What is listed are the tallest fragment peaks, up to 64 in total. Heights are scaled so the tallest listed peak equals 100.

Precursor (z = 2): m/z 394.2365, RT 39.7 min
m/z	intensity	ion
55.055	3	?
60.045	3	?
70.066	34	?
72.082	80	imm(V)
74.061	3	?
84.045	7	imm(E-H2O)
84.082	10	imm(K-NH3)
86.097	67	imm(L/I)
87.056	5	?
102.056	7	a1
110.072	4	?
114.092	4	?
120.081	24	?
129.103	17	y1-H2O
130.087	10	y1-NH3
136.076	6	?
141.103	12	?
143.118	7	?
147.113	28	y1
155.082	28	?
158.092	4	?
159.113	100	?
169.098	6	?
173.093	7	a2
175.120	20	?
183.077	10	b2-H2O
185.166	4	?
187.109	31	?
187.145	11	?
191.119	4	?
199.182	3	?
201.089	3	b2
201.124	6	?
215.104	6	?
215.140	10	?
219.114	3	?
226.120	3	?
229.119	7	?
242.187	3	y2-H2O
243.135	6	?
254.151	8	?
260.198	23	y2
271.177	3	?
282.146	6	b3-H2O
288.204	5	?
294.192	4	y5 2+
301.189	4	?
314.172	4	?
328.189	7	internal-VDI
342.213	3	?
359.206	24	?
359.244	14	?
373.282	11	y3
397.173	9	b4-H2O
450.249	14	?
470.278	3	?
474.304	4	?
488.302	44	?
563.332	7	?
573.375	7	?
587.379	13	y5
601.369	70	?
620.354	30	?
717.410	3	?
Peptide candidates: {"EAVDILK": "fairly high, 90%", "EAILVSR": "very low, 10%"}
Modifications: none
Elemental formula: C35H62N8O12
Monoisotopic mass: 786.4487 Da
Precursor mass error: +12.3 ppm
Explained intensity: 35%
Bonds covered: 4 of 6
Precursor neutral mass: 786.458 Da
Order not fixed by the main ion series: E1-A2, V3-D4

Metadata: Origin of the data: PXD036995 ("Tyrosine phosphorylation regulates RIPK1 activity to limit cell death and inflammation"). Material from Homo sapiens was analysed. The study asks how tyrosine phosphorylation of RIPK1 regulates TNF-induced cell death and inflammation. For the proteomics part, Flag-tagged human RIPK1 was overexpressed in HEK293T cells and immunoprecipitated to identify associated proteins, including candidate kinases, by LC-MS/MS of excised gel bands. Sample details: strain: HEK293T; material: cells; genotype: overexpression of Flag-tagged human RIPK1; treatment: anti-Flag pull-down of Flag-RIPK1; extract: anti-Flag immunoprecipitate, in-gel tryptic digest. enzyme=trypsin. Which instrument and fragmentation? Orbitrap Fusion and HCD.